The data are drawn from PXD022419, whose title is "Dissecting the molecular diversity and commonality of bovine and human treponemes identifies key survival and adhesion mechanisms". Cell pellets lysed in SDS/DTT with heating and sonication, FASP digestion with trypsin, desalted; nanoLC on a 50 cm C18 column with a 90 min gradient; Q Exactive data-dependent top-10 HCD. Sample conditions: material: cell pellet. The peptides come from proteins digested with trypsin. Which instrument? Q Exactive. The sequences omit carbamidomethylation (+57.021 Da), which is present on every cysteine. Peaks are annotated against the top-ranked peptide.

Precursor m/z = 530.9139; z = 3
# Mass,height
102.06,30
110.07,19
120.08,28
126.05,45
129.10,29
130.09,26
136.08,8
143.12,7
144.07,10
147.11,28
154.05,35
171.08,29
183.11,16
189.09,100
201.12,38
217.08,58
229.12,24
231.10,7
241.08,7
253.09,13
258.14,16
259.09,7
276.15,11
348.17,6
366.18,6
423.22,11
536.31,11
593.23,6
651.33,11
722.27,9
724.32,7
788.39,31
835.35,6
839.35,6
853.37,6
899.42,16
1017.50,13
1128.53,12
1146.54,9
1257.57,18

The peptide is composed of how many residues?
Residues: 13.

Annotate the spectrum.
{"147.11": "y1 +K", "276.15": "y2 +E", "423.22": "y3 +F", "536.31": "y4 +L", "651.33": "y5 +D", "788.39": "y6 +H", "1017.50": "y8 +TQ", "1146.54": "y9 +E", "217.08": "b2 +SE", "129.10": "y1-18", "130.09": "y1-17", "258.14": "y2-18", "899.42": "y7-17", "1128.53": "y9-18", "1257.57": "y10-18", "189.09": "a2", "201.12": "internal-EV-28", "229.12": "internal-EV", "231.10": "internal-ET", "241.08": "internal-EE-18", "253.09": "internal-HD", "259.09": "internal-EE", "366.18": "internal-HDL", "102.06": "imm. E", "110.07": "imm. H", "120.08": "imm. F"}

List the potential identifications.
SEVEETQHDLFEK
Estimated confidence: secure

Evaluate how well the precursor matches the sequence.
The calculated m/z is 530.9143, so the error is -0.7 ppm.

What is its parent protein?
Uncharacterized protein (HMPREF9195_00429, A0AA87NTM1, Treponema medium), residues 754 to 766.

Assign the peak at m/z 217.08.
The peak at m/z 217.08 comes from b2, that is, the first 2 residues (SE), charge 1+.

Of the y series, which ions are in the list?
y1, y2, y3, y4, y5, y6, y8 and y9.